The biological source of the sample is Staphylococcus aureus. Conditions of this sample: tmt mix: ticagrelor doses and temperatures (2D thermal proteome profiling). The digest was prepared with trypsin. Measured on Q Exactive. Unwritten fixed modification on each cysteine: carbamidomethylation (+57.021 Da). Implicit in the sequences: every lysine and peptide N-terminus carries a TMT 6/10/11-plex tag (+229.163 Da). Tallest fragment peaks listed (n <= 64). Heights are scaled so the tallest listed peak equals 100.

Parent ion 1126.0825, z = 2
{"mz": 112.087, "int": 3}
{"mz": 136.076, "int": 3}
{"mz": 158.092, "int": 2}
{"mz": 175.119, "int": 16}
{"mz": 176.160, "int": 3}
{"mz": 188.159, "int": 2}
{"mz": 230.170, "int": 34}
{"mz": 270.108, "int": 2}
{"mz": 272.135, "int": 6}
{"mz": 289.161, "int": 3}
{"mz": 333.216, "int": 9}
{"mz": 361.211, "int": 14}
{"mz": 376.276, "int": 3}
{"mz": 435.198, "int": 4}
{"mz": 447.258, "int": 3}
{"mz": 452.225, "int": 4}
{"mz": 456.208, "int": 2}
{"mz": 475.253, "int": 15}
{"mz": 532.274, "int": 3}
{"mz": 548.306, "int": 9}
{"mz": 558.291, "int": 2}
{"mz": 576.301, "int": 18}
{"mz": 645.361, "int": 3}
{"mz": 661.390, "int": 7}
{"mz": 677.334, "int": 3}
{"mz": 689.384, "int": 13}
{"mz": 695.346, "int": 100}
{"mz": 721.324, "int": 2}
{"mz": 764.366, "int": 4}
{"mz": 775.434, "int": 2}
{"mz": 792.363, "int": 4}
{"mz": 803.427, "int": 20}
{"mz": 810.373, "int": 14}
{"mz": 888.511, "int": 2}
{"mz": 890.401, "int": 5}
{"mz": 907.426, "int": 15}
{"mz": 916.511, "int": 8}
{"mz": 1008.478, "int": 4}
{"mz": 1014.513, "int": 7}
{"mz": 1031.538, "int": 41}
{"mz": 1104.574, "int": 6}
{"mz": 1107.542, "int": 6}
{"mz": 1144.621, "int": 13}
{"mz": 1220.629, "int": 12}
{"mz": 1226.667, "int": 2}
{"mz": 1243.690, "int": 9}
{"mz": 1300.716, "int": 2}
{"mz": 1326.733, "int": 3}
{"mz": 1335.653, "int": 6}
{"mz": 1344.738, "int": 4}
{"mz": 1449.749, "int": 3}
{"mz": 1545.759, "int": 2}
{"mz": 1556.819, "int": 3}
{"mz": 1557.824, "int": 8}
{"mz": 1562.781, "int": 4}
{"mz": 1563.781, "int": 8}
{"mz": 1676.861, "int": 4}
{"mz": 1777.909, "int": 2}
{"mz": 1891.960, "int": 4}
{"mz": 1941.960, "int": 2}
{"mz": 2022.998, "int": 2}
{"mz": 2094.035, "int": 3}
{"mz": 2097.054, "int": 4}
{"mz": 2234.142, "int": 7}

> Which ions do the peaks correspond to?
m/z 175.119: y1 +R
m/z 289.161: y2 +N
m/z 452.225: y3 +Y
m/z 695.346: y6 +GSV
m/z 810.373: y7 +N(+0.98)
m/z 907.426: y8 +P
m/z 1008.478: y9 +T
m/z 1107.542: y10 +V
m/z 1220.629: y11 +I
m/z 1335.653: y12 +D
m/z 1562.781: y14 +NL
m/z 361.211: b1 +M
m/z 475.253: b2 +N
m/z 576.301: b3 +T
m/z 689.384: b4 +L
m/z 803.427: b5 +N
m/z 916.511: b6 +L
m/z 1031.538: b7 +D
m/z 1144.621: b8 +I
m/z 1243.690: b9 +V
m/z 1344.738: b10 +T
m/z 1556.819: b12 +PN(+0.98)
m/z 158.092: y1-NH3
m/z 272.135: y2-NH3
m/z 435.198: y3-NH3
m/z 677.334: y6-H2O
m/z 792.363: y7-H2O
m/z 890.401: y8-NH3
m/z 1545.759: y14-NH3
m/z 558.291: b3-H2O
m/z 1014.513: b7-NH3
m/z 1226.667: b9-NH3
m/z 1326.733: b10-H2O
m/z 333.216: a1
m/z 447.258: a2
m/z 548.306: a3
m/z 661.390: a4
m/z 775.434: a5
m/z 888.511: a6
m/z 270.108: internal PN(+0.98)G
m/z 456.208: internal PN(+0.98)GSV
m/z 112.087: immonium R-NH3
m/z 136.076: immonium Y
m/z 230.170: whole tag

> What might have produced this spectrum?
* MNTLNLDIVTPN(+0.98)GSVYNR (prob. 0.99)

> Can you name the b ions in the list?
b1, b2, b3, b4, b5, b6, b7, b8, b9, b10 and b12.

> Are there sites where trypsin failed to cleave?
No site was missed.

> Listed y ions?
y1, y2, y3, y6, y7, y8, y9, y10, y11, y12 and y14.

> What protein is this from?
ATP synthase epsilon chain (atpC, P63664), residues 1 to 18.